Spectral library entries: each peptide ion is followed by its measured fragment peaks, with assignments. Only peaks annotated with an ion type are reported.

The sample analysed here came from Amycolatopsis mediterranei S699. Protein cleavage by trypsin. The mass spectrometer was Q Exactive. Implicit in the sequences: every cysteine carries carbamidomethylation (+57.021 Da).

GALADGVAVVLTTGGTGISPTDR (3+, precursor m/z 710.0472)
* m/z 171.112 | I 5.9 | id internal VA
* m/z 175.119 | I 38.4 | id y(1)
* m/z 185.129 | I 6.0 | id internal AL
* m/z 185.164 | I 18.3 | id internal VL-CO
* m/z 187.144 | I 48.4 | id internal LT-CO
* m/z 197.128 | I 10.3 | id internal LT-H2O
* m/z 201.123 | I 7.7 | id internal IS
* m/z 213.159 | I 11.3 | id internal VL
* m/z 215.138 | I 41.6 | id internal LT
* m/z 242.150 | I 63.9 | id b(3)
* m/z 270.182 | I 10.2 | id internal VAV
* m/z 313.185 | I 11.4 | id b(4)
* m/z 314.207 | I 11.7 | id internal VLT
* m/z 327.203 | I 9.0 | id internal GVAV
* m/z 343.163 | I 19.3 | id internal ADGV
* m/z 471.218 | I 7.4 | id y(4)-NH3
* m/z 488.245 | I 35.2 | id y(4)
* m/z 575.279 | I 100.0 | id y(5)
* m/z 584.297 | I 7.4 | id b(7)
* m/z 688.362 | I 22.8 | id y(6)
* m/z 745.382 | I 67.9 | id y(7)
* m/z 754.407 | I 19.7 | id b(9)
* m/z 846.430 | I 8.8 | id y(8)
* m/z 903.445 | I 23.6 | id y(9)
* m/z 942.464 | I 8.9 | id y(10)-H2O
* m/z 960.473 | I 66.9 | id y(10)
* m/z 1043.516 | I 9.9 | id y(11)-H2O
* m/z 1061.512 | I 29.4 | id y(11)
* m/z 1144.546 | I 20.0 | id y(12)-H2O
* m/z 1162.564 | I 26.2 | id y(12)
* m/z 1275.659 | I 8.5 | id y(13)
* m/z 1356.704 | I 10.3 | id y(14)-H2O
* m/z 1374.702 | I 6.8 | id y(14)
Certainty: 0.99

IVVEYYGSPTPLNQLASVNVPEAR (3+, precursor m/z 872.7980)
* m/z 183.149 | I 15.5 | id internal PL-CO
* m/z 185.164 | I 32.0 | id a(2)
* m/z 199.108 | I 3.5 | id internal PT
* m/z 201.123 | I 4.2 | id internal VE-CO
* m/z 211.144 | I 10.7 | id internal PL
* m/z 213.160 | I 50.7 | id b(2)
* m/z 229.119 | I 16.2 | id internal VE
* m/z 243.108 | I 14.2 | id internal NQ
* m/z 246.156 | I 33.0 | id y(2)
* m/z 293.113 | I 3.6 | id internal EY
* m/z 312.229 | I 12.3 | id b(3)
* m/z 325.188 | I 19.9 | id internal PLN
* m/z 328.187 | I 12.5 | id internal VVE
* m/z 356.192 | I 3.6 | id internal LNQ
* m/z 392.183 | I 15.8 | id internal VEY
* m/z 441.268 | I 22.3 | id b(4)
* m/z 453.244 | I 20.5 | id internal PLNQ
* m/z 455.225 | I 11.2 | id y(4)-NH3
* m/z 472.251 | I 98.3 | id y(4)
* m/z 491.250 | I 4.7 | id internal VVEY
* m/z 523.285 | I 4.1 | id internal PTPLN
* m/z 566.326 | I 5.9 | id internal PLNQL
* m/z 571.318 | I 22.0 | id y(5)
* m/z 604.331 | I 17.3 | id b(5)
* m/z 651.341 | I 11.1 | id internal PTPLNQ
* m/z 668.339 | I 14.3 | id y(6)-NH3
* m/z 685.361 | I 57.5 | id y(6)
* m/z 767.408 | I 11.5 | id b(6)
* m/z 784.430 | I 22.9 | id y(7)
* m/z 893.448 | I 4.2 | id b(8)-H2O
* m/z 911.451 | I 6.7 | id b(8)
* m/z 925.495 | I 4.3 | id y(18)++
* m/z 942.499 | I 100.0 | id y(9)
* m/z 1055.590 | I 22.4 | id y(10)
* m/z 1109.544 | I 4.3 | id b(10)
* m/z 1110.556 | I 5.1 | id b(10) isotope
* m/z 1166.606 | I 4.4 | id y(11)-NH3
* m/z 1297.672 | I 4.4 | id y(12)
Certainty: 0.99

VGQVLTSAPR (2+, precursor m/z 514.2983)
* m/z 72.081 | I 58.3 | id immonium V
* m/z 74.060 | I 3.8 | id immonium T
* m/z 84.045 | I 19.5 | id immonium Q-NH3
* m/z 86.097 | I 40.9 | id immonium L/I
* m/z 101.071 | I 49.6 | id immonium Q
* m/z 129.102 | I 15.9 | id a(2)
* m/z 157.097 | I 13.4 | id b(2)
* m/z 158.092 | I 4.4 | id y(1)-NH3
* m/z 175.119 | I 15.7 | id y(1)
* m/z 186.087 | I 19.3 | id internal GQ
* m/z 187.143 | I 1.6 | id internal LT-CO
* m/z 189.086 | I 1.9 | id internal TS
* m/z 200.138 | I 7.5 | id internal QV-CO
* m/z 215.138 | I 4.9 | id internal LT
* m/z 228.134 | I 4.6 | id internal QV
* m/z 255.144 | I 12.3 | id y(2)-NH3
* m/z 257.159 | I 9.3 | id a(3)
* m/z 268.128 | I 1.8 | id b(3)-NH3
* m/z 272.171 | I 13.0 | id y(2)
* m/z 285.155 | I 73.6 | id b(3)
* m/z 326.180 | I 1.7 | id y(3)-NH3
* m/z 343.208 | I 9.1 | id y(3)
* m/z 356.229 | I 8.2 | id a(4)
* m/z 384.221 | I 9.4 | id b(4)
* m/z 398.238 | I 5.5 | id internal GQVL
* m/z 427.248 | I 14.0 | id y(8)-H2O++
* m/z 430.239 | I 26.9 | id y(4)
* m/z 531.287 | I 75.6 | id y(5)
* m/z 626.355 | I 6.5 | id y(6)-H2O
* m/z 644.371 | I 100.0 | id y(6)
* m/z 743.440 | I 52.7 | id y(7)
* m/z 871.489 | I 5.4 | id y(8)
* m/z 928.517 | I 19.9 | id y(9)
Certainty: 0.99